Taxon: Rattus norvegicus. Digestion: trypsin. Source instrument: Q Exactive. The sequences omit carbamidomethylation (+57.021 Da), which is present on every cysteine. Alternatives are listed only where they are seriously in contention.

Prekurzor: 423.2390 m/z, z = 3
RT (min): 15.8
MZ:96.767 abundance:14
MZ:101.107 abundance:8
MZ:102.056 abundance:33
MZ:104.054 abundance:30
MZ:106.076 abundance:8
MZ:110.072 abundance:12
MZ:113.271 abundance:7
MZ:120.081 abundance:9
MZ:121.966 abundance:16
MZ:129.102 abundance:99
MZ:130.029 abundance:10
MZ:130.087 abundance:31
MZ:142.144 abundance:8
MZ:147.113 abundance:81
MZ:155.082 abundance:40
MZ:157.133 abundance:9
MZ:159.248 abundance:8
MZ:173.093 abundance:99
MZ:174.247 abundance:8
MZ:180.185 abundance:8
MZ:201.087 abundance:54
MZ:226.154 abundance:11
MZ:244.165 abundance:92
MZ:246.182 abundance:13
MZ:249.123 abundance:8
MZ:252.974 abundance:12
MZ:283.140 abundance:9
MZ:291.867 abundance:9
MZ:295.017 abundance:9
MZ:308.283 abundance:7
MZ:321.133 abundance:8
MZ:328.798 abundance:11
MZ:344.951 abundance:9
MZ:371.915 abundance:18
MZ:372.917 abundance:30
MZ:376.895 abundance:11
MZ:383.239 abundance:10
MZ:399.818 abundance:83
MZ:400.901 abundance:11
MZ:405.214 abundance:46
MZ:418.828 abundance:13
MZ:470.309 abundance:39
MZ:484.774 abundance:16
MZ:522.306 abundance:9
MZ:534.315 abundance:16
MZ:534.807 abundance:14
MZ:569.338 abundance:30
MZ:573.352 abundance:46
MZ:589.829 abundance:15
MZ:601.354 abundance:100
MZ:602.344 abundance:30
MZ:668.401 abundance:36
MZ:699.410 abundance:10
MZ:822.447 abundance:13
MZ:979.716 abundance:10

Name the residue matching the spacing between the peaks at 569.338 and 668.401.
The gap comes to 99.063. The residue that fits is valine (V), residue mass 99.068.

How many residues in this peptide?
12 amino acid residues.

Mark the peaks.
y1 +K 147.113, y2 +V 246.182, y3 +H 383.239, y5 +SV 569.338, y6 +V 668.401, y9²⁺ +GDK 484.774, y10²⁺ +V 534.315, b2 +AE 201.087, y1-H2O 129.102, y1-NH3 130.087, y11-H2O²⁺ 589.829, a2 173.093, immonium K 101.107, immonium E 102.056, immonium H 110.072

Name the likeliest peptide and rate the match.
AEVGDKVSVHVK
Certainty: very strong

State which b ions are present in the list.
b2.